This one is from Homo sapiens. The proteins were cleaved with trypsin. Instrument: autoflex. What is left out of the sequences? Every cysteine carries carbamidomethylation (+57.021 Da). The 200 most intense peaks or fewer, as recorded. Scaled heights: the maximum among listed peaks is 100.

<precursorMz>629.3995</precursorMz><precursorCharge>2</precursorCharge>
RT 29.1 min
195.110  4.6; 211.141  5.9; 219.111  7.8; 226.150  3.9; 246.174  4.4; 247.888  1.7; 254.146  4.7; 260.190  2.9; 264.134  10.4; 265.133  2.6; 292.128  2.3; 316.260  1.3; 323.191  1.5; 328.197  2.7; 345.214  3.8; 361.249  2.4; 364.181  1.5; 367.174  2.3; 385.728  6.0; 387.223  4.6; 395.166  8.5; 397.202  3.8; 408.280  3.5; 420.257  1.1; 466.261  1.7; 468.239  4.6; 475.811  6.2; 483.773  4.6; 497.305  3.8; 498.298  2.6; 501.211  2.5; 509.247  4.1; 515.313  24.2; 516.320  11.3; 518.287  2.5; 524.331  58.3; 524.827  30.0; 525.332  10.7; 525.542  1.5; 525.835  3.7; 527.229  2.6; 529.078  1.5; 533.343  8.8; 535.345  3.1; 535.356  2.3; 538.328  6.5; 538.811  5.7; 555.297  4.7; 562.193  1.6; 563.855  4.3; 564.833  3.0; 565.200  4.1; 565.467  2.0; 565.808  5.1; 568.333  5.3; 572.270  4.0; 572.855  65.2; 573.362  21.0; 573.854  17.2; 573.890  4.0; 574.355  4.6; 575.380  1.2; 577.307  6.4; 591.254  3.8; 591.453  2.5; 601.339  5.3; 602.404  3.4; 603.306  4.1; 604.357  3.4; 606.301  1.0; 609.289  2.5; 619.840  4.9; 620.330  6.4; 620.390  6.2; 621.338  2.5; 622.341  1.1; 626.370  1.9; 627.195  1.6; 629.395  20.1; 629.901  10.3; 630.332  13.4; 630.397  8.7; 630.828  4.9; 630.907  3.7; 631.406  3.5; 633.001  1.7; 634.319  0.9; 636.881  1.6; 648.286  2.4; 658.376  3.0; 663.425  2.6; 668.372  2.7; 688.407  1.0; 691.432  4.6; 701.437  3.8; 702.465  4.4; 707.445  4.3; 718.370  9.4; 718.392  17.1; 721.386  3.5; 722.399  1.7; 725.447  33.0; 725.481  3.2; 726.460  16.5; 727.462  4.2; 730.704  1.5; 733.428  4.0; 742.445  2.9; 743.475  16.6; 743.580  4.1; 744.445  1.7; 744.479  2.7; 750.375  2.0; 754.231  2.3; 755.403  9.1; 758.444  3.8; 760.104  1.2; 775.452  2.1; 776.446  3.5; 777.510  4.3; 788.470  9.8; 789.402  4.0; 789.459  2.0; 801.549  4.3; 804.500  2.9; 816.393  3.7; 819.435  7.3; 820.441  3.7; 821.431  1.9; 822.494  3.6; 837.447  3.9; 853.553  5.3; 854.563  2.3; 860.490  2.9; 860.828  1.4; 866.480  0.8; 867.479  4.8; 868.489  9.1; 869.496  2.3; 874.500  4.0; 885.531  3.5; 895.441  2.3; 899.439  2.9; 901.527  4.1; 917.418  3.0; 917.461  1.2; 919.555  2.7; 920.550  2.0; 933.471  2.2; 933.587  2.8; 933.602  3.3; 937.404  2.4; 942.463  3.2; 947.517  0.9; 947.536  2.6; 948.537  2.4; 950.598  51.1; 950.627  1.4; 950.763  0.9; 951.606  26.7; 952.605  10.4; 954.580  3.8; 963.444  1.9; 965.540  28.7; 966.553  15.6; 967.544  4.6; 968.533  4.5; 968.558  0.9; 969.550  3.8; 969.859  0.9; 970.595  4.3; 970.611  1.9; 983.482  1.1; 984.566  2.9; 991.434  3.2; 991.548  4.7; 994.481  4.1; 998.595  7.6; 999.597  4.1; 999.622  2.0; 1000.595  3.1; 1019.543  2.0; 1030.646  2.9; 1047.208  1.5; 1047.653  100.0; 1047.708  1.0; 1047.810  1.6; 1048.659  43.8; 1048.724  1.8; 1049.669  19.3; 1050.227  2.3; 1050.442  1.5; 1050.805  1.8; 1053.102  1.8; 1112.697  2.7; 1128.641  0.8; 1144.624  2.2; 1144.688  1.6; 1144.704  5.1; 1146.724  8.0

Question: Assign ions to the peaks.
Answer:
- y2 +LK, 260.190
- y3 +T, 361.249
- y5 +PG, 515.313
- y7 +PL, 725.447
- y8 +K, 853.553
- y9 +P, 950.598
- y9²⁺, 475.811
- y10 +P, 1047.653
- y10²⁺, 524.331
- y11 +P, 1144.704
- y11²⁺, 572.855
- b2 +LP, 211.141
- b5 +PPK, 533.343
- b7 +PL, 743.475
- b10 +PGT, 998.595
- y5-H2O, 497.305
- y5-NH3, 498.298
- y7-H2O, 707.445
- y9-NH3, 933.587
- y10-NH3, 1030.646
- y11-H2O²⁺, 563.855
- b7-H2O, 725.481
- b7-NH3, 726.460
- p-H2O²⁺, 620.390
- p²⁺, 629.395
- internal PP, 195.110
- internal PPPK, 420.257
- internal PLPGT, 466.261
- internal PPPKPL, 630.397
- y5 13C, 516.320
- y11²⁺ 13C, 573.362
- p²⁺ 13C, 629.901
- internal PPPKPL 13C, 631.406
- b7-NH3 13C, 727.462
- b7 13C, 744.479
- y8 13C, 854.563
- y9 13C, 951.606
- y9 13C2, 952.605
- b10 13C, 999.597
- b10 13C2, 1000.595
- y10 13C, 1048.659
- y10 13C2, 1049.669

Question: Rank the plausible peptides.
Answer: LPPPKPLPGTLK
Certainty: 0.99

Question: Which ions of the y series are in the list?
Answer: y2, y3, y5, y7, y8, y9, y10 and y11.

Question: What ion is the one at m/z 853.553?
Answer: m/z 853.553 = y8; the last 8 residues (KPLPGTLK), charge 1+.